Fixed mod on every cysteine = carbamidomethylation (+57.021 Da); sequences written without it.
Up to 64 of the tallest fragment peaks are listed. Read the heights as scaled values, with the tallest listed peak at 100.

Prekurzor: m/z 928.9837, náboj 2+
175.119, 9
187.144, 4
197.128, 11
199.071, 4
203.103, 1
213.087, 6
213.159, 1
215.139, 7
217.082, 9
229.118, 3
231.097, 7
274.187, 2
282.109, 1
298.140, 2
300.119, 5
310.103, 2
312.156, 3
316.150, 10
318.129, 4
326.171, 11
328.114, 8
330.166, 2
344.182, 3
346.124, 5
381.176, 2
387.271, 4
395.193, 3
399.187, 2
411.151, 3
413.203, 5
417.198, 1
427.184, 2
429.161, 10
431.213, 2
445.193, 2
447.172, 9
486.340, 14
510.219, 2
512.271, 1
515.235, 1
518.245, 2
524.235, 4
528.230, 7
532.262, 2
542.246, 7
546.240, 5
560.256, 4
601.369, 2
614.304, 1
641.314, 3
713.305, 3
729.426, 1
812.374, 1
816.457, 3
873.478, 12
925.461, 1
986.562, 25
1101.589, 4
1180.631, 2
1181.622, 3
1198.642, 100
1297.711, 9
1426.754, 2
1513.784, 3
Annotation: 175.119 y1 +R, 274.187 y2 +V, 387.271 y3 +L, 486.340 y4 +V, 601.369 y5 +D, 729.426 y6 +Q, 816.457 y7 +S, 873.478 y8 +G, 986.562 y9 +L, 1101.589 y10 +D, 1198.642 y11 +P, 1297.711 y12 +V, 1426.754 y13 +E, 1513.784 y14 +S, 215.139 b2 +IT, 344.182 b3 +E, 431.213 b4 +S, 560.256 b5 +E, 1180.631 y11-18, 1181.622 y11-17, 197.128 b2-18, 326.171 b3-18, 413.203 b4-18, 542.246 b5-18, 641.314 b6-18, 187.144 a2, 532.262 a5, 199.071 internal-ES-18, 203.103 internal-TE-28, 213.087 internal-PD, 213.159 internal-VL, 217.082 internal-ES, 229.118 internal-EV, 231.097 internal-TE, 298.140 internal-SEV-18, 300.119 internal-TES-18, 312.156 internal-VPD, 316.150 internal-SEV, 318.129 internal-TES, 328.114 internal-ESE-18, 346.124 internal-ESE, 445.193 internal-ESEV, 447.172 internal-TESE
Call: ITESEVPDLGSQDVLVR, 99%
PTMs: none
Theoretical neutral mass: 1855.9527 Da
Explained intensity: 85%
Observed mass: 1855.953 Da
Residues the ladder does not order: I1-T2

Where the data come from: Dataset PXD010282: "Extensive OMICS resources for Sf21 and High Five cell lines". Species in the dataset: Spodoptera frugiperda and Trichoplusia ni. Conditions of this sample: strain: Sf21; material: cells; extract: tryptic peptides, high pH reversed-phase prefractionated; method: MaxQuant Andromeda peak list, HCD FTMS. The sample was digested using trypsin. Multiply charged fragments may be listed at their singly charged m/z, since the data were charge-deconvoluted.